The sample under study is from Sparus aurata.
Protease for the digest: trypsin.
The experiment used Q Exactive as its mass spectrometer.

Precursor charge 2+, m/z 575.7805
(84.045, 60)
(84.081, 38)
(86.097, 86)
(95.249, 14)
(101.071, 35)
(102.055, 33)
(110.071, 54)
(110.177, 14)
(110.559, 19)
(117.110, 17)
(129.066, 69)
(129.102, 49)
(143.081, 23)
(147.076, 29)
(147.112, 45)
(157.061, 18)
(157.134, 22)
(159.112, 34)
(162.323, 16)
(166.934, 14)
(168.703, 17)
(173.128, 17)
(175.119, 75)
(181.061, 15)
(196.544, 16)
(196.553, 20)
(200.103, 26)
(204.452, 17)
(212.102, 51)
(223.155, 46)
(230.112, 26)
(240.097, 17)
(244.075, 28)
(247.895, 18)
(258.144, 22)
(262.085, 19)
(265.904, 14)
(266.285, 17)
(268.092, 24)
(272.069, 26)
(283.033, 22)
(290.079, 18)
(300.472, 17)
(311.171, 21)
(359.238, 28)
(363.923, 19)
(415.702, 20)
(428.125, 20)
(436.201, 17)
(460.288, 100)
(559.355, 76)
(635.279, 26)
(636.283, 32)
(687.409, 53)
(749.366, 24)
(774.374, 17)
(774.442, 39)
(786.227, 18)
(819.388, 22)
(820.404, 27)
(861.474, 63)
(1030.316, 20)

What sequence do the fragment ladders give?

The uncharged mass of the precursor at m/z 575.7805 (2+) is 1149.546 Da.

From the C-terminus, the y series, with water plus one proton (19.018) as its origin:
y1 175.119: +156.101 = R
y3 359.238: +184.119 = possibly A + L/I
y4 460.288: +101.050 = T
y5 559.355: +99.067 = V
y6 687.409: +128.054 = Q
y7 774.442: +87.033 = S
y8 861.474: +87.032 = S
Gap from the last y ion to MH+: 289.08 = possibly C(+57.02) + E

So far the sequence reads [289.08 Da]SSQVT[184.119 Da]R, with masses in place of the unread parts.

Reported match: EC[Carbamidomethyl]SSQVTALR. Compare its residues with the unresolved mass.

- EC[Carbamidomethyl]: calculated 289.073, observed 289.08
- AL: calculated 184.121, observed 184.119
Total: 1149.545 Da calculated, 1149.546 Da from the precursor.

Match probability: 0.99
Interpreted peaks:
| m/z | ion |
|---|---|
| 460.288 | y4 |
| 86.097 | imm L/I |
| 559.355 | y5 |
| 175.119 | y1 |
| 861.474 | y8 |
| 84.045 | imm E-H2O |
| 687.409 | y6 |
| 774.442 | y7 |
| 101.071 | imm Q |
| 102.055 | a1 |
| 359.238 | y3 |
| 272.069 | b2-H2O |
| 262.085 | a2 |
| 290.079 | b2 |